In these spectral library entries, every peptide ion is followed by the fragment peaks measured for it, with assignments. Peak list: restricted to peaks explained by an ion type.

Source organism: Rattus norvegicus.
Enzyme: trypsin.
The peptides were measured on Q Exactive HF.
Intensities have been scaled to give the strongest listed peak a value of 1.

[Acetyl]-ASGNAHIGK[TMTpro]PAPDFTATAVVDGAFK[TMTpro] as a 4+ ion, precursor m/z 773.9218
[120.081, 0.41] "Imm-F"
[272.124, 0.07] "internal VDG"
[305.214, 0.07] "intact tag"
[443.190, 0.14] "b5"
[451.320, 0.80] "y1"
[580.248, 0.22] "b6"
[598.389, 1.00] "y2"
[669.426, 0.18] "y3"
[693.332, 0.19] "b7"
[726.448, 0.44] "y4"
[841.474, 0.48] "y5"
[940.543, 0.13] "y6"
[1182.656, 0.74] "b9"
[1350.746, 0.94] "b11"
[1562.826, 0.71] "b13"
[1709.894, 0.65] "b14"
[1792.930, 0.47] "b15-H2O"
[1810.941, 0.50] "b15"
[1863.967, 0.21] "b16-H2O"
[1881.974, 0.40] "b16"
[1965.016, 0.89] "b17-H2O"
[1983.026, 0.42] "b17"
[2036.051, 0.49] "b18-H2O"
[2054.063, 0.53] "b18"
[2153.132, 0.19] "b19"
Estimated confidence: near certain

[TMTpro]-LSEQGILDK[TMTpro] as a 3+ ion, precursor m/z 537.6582
[305.214, 0.14] "intact tag"
[390.304, 0.05] "a1"
[418.299, 0.28] "b1"
[451.320, 0.50] "y1"
[487.320, 0.07] "b2-H2O"
[505.330, 0.15] "b2"
[566.347, 0.56] "y2"
[606.377, 0.06] "a3"
[616.363, 0.09] "b3-H2O"
[634.373, 0.24] "b3"
[679.431, 0.44] "y3"
[762.432, 0.23] "b4"
[802.426, 0.05] "b5-NH3"
[819.453, 1.00] "b5"
[904.542, 0.05] "a6"
[932.540, 0.12] "b6"
Estimated confidence: near certain

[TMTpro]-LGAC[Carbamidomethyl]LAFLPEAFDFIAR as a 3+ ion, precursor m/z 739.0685
[120.081, 0.32] "Imm-F"
[175.119, 0.05] "y1"
[199.108, 0.04] "internal PE-CO"
[227.102, 0.06] "internal PE"
[246.156, 0.02] "y2"
[298.140, 0.05] "internal PEA"
[418.298, 0.04] "b1"
[475.320, 0.04] "b2"
[506.308, 0.14] "y4"
[546.357, 0.15] "b3"
[560.235, 0.03] "internal PEAFD"
[621.335, 0.04] "y5"
[678.392, 0.04] "a4"
[706.387, 0.55] "b4"
[707.307, 0.02] "internal PEAFDF"
[768.403, 0.08] "y6"
[791.476, 0.04] "a5"
[819.471, 0.29] "b5"
[839.440, 0.20] "y7"
[862.514, 0.02] "a6"
[890.508, 0.50] "b6"
[950.472, 0.02] "y8-H2O"
[968.483, 0.11] "y8"
[1009.582, 0.04] "a7"
[1037.577, 0.16] "b7"
[1047.525, 0.02] "y9-H2O"
[1048.512, 0.02] "y9-NH3"
[1065.536, 1.00] "y9"
[1150.660, 0.03] "b8"
[1178.620, 0.08] "y10"
[1325.689, 0.08] "y11"
[1396.726, 0.02] "y12"
Estimated confidence: near certain

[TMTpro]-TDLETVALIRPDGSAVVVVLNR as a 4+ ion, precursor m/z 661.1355
[171.149, 0.26] "internal VV-CO"
[175.119, 0.36] "y1"
[199.144, 0.20] "internal VV"
[272.136, 0.25] "y2-NH3"
[305.215, 0.21] "intact tag"
[402.246, 0.38] "y3"
[501.315, 0.78] "y4"
[521.289, 0.81] "b2"
[600.383, 1.00] "y5"
[634.373, 0.60] "b3"
[699.452, 0.69] "y6"
[763.416, 0.66] "b4"
[846.453, 0.64] "b5-H2O"
[864.463, 0.46] "b5"
[1013.612, 0.28] "y10"
[1034.569, 0.16] "b7"
[1225.692, 0.32] "y12"
[1495.879, 0.20] "b11-H2O"
Estimated confidence: near certain

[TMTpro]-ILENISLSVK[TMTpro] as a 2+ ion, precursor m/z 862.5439
[305.215, 0.45] "intact tag"
[390.304, 0.36] "a1"
[418.299, 0.97] "b1"
[451.320, 1.00] "y1"
[531.383, 0.39] "b2"
[550.389, 0.31] "y2"
[637.421, 0.64] "y3"
[660.425, 0.41] "b3"
[750.505, 0.24] "y4"
[774.468, 0.75] "b4"
[837.537, 0.72] "y5"
[887.553, 0.29] "b5"
[888.556, 0.32] "b5 iso1"
[950.621, 0.17] "y6"
[974.586, 0.20] "b6"
[975.589, 0.23] "b6 iso1"
[1064.665, 0.27] "y7"
[1069.658, 0.23] "b7-H2O"
[1087.670, 0.28] "b7"
[1175.701, 0.34] "y8-H2O"
[1193.707, 0.19] "y8"
Estimated confidence: near certain